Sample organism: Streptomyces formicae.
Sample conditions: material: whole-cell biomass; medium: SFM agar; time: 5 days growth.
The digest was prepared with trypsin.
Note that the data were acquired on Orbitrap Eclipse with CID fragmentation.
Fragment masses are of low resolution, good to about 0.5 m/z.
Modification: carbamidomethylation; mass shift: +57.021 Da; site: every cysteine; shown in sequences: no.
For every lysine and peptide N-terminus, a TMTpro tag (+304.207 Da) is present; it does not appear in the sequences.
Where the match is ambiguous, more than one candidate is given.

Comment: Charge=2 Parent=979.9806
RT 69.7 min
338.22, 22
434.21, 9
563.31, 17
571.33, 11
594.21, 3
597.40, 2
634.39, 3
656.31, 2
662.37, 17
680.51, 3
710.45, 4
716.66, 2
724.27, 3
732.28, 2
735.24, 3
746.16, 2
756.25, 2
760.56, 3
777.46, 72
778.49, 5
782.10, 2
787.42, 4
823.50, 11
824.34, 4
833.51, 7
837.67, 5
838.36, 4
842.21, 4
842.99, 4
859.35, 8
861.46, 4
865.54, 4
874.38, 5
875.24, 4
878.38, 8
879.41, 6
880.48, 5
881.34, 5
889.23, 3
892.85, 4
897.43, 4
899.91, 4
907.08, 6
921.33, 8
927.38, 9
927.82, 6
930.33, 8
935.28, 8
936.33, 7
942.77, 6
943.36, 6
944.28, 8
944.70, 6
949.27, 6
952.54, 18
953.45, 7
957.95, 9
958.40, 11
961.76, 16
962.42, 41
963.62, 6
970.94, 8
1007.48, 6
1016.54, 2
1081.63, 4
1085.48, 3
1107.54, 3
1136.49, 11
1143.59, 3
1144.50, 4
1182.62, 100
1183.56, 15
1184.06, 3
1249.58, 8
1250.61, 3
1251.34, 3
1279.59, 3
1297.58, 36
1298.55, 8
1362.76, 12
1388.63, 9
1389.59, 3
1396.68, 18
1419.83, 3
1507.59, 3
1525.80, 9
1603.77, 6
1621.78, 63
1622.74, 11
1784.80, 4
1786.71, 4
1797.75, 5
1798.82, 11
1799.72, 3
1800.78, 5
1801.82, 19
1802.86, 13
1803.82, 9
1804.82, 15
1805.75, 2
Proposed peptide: EEVDTEELLGSDYR [99%]
Modifications: only the fixed ones | Chemical formula: C77[13C]7H132N18[15N]2O33 | Monoisotopic mass: 1957.9441 Da | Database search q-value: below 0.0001
Labelled peaks: y2 at 338.22, b1 at 434.21, b2 at 563.31, y5 at 597.40, a3 at 634.39, b3 at 662.37, y6 at 710.45, b4 at 777.46, b4 isotope at 778.49, y7 at 823.50, y7 isotope at 824.34, b5 at 878.38, y8 at 952.54, y8 isotope at 953.45, p-H2O++ at 970.94, b6 at 1007.48, y9 at 1081.63, b7 at 1136.49, y10 at 1182.62, y10 isotope at 1183.56, b8 at 1249.58, b8 isotope at 1250.61, y11-H2O at 1279.59, y11 at 1297.58, y11 isotope at 1298.55, b9 at 1362.76, y12 at 1396.68, b10 at 1419.83, y13 at 1525.80, b12-H2O at 1603.77, b12 at 1621.78, b12 isotope at 1622.74, b13 at 1784.80